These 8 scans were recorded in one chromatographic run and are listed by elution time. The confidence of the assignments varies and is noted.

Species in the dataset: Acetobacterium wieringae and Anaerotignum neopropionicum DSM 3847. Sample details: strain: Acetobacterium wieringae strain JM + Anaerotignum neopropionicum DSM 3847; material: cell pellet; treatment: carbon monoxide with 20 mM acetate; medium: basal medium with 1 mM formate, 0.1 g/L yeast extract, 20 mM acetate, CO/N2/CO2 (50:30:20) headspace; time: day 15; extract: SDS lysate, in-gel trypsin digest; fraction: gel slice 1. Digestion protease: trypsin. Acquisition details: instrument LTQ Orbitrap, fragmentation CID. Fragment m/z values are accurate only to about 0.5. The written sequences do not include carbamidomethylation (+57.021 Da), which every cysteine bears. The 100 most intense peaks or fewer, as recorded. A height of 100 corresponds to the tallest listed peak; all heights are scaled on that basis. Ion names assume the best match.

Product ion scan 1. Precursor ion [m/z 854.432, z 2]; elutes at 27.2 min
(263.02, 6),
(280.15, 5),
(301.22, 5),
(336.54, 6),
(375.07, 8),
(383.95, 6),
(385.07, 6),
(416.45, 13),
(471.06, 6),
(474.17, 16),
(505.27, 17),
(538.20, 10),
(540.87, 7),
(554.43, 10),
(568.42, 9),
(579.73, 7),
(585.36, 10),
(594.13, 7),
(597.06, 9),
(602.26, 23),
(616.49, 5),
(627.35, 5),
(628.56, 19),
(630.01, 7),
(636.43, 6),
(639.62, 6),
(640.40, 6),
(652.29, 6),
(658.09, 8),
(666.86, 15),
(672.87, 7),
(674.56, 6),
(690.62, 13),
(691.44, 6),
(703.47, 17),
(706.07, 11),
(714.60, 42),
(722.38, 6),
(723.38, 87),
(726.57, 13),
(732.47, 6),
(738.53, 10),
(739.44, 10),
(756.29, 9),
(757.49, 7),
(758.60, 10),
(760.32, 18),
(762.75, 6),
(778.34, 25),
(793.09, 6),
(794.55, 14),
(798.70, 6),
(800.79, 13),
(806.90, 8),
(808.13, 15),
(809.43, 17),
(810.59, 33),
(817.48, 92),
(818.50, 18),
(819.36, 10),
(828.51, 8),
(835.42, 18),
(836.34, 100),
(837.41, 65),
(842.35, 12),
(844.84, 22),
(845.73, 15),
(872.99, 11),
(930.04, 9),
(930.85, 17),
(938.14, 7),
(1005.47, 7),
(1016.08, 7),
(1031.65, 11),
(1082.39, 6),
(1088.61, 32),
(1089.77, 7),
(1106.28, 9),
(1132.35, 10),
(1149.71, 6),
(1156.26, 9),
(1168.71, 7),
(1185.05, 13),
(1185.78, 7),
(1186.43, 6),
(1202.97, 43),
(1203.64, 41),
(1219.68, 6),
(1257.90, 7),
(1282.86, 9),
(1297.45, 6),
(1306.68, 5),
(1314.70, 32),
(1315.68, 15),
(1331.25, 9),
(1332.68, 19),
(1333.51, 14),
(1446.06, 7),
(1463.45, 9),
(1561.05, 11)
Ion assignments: 703.47 = y6 | 817.48 = y7 | 1031.65 = y9 | 1088.61 = y10 | 1203.64 = y11 | 1332.68 = y12 | 666.86 = y12²⁺ | 723.38 = y13²⁺ | 505.27 = b4 | 778.34 = b7 | 1005.47 = b9 | 585.36 = y5-NH3 | 714.60 = y13-H2O²⁺ | 760.32 = b7-H2O | 818.50 = y7 M+1 | 1089.77 = y10 M+1 | 1333.51 = y12 M+1
Sequences that fit:
1) YVLEN[Deamidated]GTINTNLNNK	99%

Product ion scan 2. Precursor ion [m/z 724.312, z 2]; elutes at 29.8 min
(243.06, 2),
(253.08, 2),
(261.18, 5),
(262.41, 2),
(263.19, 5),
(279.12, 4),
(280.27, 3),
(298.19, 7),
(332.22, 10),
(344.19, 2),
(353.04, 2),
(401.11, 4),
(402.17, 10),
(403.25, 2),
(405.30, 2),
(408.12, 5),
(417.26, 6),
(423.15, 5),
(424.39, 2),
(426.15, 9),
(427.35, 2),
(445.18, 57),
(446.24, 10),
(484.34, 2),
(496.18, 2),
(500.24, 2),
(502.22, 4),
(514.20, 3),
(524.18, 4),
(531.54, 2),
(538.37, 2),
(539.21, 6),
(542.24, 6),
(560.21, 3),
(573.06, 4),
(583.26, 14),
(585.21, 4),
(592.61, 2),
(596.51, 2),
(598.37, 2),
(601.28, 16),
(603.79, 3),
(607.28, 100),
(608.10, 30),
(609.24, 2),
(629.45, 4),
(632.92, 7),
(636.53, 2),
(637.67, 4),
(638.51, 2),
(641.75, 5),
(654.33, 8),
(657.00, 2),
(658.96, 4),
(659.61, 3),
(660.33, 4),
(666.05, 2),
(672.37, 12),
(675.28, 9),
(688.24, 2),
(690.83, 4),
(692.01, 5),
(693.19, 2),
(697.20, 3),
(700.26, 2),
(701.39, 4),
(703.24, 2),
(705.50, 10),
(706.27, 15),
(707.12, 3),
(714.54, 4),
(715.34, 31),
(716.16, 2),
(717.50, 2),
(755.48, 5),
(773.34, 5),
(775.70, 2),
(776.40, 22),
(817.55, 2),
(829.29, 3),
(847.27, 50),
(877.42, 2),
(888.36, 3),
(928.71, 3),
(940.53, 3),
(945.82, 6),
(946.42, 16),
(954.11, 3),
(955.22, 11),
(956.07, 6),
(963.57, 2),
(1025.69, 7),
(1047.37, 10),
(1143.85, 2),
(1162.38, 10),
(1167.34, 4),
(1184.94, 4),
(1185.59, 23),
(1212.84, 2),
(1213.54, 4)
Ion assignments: 263.19 = y2 | 423.15 = y3 | 560.21 = y4 | 675.28 = y5 | 776.40 = y6 | 847.27 = y7 | 946.42 = y8 | 1047.37 = y9 | 1162.38 = y10 | 401.11 = b4 | 502.22 = b5 | 601.28 = b6 | 672.37 = b7 | 773.34 = b8 | 888.36 = b9 | 1185.59 = b11 | 542.24 = y4-H2O | 829.29 = y7-H2O | 583.26 = b6-H2O | 654.33 = b7-H2O | 755.48 = b8-H2O | 715.34 = precursor-H2O²⁺
Sequences that fit:
1) GDIDTVATDHCPF	99%

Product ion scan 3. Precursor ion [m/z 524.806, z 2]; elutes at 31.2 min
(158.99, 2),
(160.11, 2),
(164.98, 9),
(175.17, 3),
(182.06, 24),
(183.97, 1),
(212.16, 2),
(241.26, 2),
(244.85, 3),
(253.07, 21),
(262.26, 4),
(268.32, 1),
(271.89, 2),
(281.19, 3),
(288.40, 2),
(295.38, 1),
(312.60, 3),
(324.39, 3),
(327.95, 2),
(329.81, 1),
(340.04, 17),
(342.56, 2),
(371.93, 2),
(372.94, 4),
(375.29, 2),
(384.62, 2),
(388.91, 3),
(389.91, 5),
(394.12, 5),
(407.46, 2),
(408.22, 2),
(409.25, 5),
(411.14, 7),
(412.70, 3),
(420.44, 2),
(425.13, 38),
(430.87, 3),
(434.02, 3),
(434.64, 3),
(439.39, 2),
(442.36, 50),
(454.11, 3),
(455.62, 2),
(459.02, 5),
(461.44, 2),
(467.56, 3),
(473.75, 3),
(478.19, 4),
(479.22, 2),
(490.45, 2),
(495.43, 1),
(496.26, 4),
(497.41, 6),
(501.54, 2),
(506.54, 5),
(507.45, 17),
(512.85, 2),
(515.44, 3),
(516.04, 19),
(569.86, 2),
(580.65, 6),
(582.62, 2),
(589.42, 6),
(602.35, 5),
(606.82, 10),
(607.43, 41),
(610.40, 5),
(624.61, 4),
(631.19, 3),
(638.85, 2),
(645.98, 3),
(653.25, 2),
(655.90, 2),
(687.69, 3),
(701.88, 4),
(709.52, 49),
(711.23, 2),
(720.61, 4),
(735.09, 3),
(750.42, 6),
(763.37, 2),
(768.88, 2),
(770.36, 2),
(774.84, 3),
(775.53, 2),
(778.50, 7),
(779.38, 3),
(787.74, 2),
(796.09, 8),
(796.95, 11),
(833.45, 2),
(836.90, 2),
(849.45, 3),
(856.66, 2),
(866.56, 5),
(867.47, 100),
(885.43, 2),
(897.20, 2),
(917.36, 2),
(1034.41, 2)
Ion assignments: 182.06 = y1 | 253.07 = y2 | 340.04 = y3 | 607.43 = y6 | 442.36 = b4 | 610.40 = b6 | 709.52 = b7 | 867.47 = b9 | 164.98 = y1-NH3 | 778.50 = b8-H2O | 849.45 = b9-H2O | 516.04 = precursor-H2O²⁺
Sequences that fit:
1) KSILPAVSAY	99%

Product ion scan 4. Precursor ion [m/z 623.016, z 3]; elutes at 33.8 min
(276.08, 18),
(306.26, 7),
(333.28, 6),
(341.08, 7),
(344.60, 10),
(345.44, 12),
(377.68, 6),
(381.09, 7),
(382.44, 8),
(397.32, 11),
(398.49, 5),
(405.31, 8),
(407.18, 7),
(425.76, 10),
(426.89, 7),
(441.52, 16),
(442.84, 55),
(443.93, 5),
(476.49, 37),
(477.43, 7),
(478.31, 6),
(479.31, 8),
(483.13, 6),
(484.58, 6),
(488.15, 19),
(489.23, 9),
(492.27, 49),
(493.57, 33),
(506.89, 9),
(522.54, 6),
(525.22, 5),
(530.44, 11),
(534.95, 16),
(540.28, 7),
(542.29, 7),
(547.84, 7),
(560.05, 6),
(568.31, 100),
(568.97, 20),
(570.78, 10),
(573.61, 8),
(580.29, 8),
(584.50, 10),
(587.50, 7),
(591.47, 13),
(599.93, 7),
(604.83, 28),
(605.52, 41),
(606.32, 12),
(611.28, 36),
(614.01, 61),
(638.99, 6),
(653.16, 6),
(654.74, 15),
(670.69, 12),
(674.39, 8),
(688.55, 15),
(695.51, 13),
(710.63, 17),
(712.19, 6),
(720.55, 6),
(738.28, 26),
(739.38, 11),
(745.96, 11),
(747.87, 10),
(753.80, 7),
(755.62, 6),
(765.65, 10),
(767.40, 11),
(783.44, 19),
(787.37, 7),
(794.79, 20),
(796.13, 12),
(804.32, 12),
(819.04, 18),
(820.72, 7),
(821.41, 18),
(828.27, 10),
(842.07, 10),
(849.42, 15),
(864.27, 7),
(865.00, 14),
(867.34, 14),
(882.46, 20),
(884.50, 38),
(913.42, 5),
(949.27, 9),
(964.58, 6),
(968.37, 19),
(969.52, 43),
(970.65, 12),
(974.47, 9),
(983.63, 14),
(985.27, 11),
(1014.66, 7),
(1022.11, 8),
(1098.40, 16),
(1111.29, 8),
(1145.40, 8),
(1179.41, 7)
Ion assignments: 688.55 = y6 | 787.37 = y7 | 884.50 = y8 | 442.84 = y8²⁺ | 493.57 = y9²⁺ | 828.27 = y17²⁺ | 542.29 = b6 | 783.44 = b9 | 882.46 = b10 | 983.63 = b11 | 492.27 = b11²⁺ | 804.32 = b17²⁺ | 525.22 = b6-NH3
Sequences that fit:
1) VLSNGALGAVTPVLQADNK	90%

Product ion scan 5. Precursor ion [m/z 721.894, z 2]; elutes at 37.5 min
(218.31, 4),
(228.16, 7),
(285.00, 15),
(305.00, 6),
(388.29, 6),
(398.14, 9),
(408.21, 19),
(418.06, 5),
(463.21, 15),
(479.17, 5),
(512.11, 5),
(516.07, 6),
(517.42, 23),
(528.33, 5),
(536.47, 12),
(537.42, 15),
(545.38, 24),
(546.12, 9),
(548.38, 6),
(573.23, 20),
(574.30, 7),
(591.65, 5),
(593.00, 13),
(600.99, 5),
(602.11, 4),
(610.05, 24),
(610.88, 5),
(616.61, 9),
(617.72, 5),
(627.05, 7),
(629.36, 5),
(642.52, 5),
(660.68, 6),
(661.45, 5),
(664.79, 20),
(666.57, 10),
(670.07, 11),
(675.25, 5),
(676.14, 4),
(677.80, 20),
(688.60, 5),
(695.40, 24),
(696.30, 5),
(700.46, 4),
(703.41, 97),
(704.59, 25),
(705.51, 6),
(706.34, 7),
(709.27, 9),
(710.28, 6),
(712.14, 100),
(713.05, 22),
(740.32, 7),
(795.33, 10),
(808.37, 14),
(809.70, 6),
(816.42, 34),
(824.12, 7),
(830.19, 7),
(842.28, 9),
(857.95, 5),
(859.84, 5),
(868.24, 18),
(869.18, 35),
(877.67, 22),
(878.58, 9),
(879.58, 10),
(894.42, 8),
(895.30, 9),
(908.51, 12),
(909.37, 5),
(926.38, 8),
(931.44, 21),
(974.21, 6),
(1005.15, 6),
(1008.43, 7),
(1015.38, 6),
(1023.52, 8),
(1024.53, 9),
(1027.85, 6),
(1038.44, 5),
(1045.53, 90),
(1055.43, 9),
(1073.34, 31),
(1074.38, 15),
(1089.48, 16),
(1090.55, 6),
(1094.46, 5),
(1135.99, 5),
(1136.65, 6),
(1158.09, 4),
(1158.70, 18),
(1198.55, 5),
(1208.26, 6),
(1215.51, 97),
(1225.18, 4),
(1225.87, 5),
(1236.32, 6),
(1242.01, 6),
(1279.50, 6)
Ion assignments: 218.31 = y2 | 388.29 = y4 | 517.42 = y5 | 703.41 = y7 | 816.42 = y8 | 931.44 = y9 | 1045.53 = y10 | 1158.70 = y11 | 1215.51 = y12 | 664.79 = y13²⁺ | 228.16 = b2 | 285.00 = b3 | 398.14 = b4 | 512.11 = b5 | 740.32 = b7 | 926.38 = b9 | 1055.43 = b10 | 1198.55 = y12-NH3 | 610.05 = b6-NH3 | 908.51 = b9-H2O | 1038.44 = b10-NH3 | 1094.46 = b11-H2O | 610.88 = b6-NH3 M+1 | 704.59 = y7 M+1
Sequences that fit:
1) NLGLNDISVEGLAK	99%

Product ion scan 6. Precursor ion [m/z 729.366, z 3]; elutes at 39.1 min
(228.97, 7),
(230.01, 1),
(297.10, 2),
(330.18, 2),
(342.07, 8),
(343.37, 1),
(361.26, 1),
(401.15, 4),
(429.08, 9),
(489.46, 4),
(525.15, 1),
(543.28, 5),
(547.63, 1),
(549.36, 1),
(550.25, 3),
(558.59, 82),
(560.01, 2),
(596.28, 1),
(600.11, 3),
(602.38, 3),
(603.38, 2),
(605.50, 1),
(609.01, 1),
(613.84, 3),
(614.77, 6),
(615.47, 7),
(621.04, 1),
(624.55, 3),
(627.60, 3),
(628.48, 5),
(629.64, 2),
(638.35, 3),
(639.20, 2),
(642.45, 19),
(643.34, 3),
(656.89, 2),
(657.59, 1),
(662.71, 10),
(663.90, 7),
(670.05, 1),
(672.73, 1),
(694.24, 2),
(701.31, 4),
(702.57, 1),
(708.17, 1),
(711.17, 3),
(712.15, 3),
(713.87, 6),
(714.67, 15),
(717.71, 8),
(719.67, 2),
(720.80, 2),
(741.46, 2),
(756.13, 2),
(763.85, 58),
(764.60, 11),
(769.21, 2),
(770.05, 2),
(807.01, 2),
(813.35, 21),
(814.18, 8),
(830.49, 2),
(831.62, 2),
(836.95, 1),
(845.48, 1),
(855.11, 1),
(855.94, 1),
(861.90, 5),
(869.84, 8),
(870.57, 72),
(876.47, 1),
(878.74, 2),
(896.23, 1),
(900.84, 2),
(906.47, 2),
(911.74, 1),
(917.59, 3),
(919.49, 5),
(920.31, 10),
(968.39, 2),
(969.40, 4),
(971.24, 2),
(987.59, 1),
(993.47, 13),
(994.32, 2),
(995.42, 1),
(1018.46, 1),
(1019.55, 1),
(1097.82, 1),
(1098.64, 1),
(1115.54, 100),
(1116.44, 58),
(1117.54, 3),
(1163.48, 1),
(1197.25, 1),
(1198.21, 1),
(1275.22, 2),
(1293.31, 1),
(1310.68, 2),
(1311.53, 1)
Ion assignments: 550.25 = y9²⁺ | 600.11 = y10²⁺ | 628.48 = y11²⁺ | 714.67 = y13²⁺ | 763.85 = y14²⁺ | 813.35 = y15²⁺ | 870.57 = y16²⁺ | 920.31 = y17²⁺ | 613.84 = y17³⁺ | 993.47 = y18²⁺ | 662.71 = y18³⁺ | 919.49 = b17²⁺ | 543.28 = b5-H2O | 642.45 = b6-H2O | 429.08 = b4-H2O or y7²⁺
Sequences that fit:
1) EAFVNVVTAGVDKNN[Deamidated]MFTTK	35%
2) EAFVNVVTAGVDKN[Deamidated]NMFTTK	35%
The site of the modification is ambiguous.

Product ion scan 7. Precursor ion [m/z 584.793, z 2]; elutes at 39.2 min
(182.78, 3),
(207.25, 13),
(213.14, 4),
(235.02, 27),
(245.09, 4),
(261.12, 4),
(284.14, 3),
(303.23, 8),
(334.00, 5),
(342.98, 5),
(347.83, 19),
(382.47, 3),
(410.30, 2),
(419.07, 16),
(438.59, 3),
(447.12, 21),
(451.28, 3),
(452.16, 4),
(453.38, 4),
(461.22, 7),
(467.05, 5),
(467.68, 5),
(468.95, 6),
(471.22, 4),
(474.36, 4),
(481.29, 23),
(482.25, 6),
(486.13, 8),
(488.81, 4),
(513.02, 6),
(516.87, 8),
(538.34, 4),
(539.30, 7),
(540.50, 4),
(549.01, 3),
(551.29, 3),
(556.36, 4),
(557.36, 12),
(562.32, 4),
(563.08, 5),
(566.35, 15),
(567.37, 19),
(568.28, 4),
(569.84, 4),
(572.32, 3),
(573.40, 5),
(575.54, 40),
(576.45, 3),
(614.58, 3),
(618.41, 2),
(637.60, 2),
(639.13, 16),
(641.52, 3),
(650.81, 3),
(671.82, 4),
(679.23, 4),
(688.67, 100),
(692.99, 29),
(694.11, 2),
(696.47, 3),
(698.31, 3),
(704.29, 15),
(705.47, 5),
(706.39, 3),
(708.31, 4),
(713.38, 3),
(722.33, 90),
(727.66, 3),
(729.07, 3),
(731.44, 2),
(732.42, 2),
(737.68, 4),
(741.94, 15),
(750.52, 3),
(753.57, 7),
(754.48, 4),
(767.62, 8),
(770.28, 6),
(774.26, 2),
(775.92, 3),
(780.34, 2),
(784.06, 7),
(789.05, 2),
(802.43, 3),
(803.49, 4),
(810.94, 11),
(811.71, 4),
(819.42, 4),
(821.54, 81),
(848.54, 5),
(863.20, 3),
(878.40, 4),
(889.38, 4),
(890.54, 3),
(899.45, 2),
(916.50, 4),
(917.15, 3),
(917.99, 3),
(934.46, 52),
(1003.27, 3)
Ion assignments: 461.22 = y4 | 722.33 = y6 | 821.54 = y7 | 934.46 = y8 | 235.02 = b2 | 447.12 = b4 | 708.31 = b6 | 557.36 = y5-H2O | 704.29 = y6-H2O | 916.50 = y8-H2O | 207.25 = a2 | 419.07 = a4 | 566.35 = a5 | 705.47 = y6-H2O M+1
Sequences that fit:
1) YAIVFNGHTF	99%

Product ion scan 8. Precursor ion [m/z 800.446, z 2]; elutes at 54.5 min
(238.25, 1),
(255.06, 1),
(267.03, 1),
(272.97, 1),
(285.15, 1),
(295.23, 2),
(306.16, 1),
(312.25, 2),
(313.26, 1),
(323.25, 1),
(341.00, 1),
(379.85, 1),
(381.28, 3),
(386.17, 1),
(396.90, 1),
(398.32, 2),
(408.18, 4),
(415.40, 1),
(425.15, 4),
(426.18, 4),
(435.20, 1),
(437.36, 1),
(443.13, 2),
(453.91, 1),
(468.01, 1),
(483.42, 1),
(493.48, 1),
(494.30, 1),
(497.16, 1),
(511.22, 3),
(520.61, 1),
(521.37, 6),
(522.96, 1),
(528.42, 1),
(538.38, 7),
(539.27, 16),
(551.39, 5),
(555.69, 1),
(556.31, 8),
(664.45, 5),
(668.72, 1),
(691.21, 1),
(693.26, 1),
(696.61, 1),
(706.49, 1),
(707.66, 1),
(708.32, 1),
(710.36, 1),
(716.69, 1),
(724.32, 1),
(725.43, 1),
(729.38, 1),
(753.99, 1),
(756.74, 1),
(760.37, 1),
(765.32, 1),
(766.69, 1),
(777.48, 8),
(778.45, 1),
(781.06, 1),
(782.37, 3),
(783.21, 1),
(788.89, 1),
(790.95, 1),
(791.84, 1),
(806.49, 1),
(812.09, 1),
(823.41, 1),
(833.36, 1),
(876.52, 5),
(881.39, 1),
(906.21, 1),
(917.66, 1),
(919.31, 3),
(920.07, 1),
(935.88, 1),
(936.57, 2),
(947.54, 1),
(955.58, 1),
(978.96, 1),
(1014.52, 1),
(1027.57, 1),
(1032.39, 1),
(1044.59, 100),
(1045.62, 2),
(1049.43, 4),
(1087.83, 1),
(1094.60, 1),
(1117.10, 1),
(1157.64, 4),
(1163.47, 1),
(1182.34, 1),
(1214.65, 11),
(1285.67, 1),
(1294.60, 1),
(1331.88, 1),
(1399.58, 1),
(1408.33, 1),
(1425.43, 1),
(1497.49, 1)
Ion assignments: 551.39 = y4 | 664.45 = y5 | 777.48 = y6 | 876.52 = y7 | 1044.59 = y9 | 1157.64 = y10 | 1214.65 = y11 | 443.13 = b5 | 556.31 = b6 | 936.57 = b10 | 425.15 = b5-H2O | 538.38 = b6-H2O | 539.27 = b6-NH3 | 778.45 = y6 M+1 | 1045.62 = y9 M+1
Sequences that fit:
1) ISNAGLPAVIINMMR	90%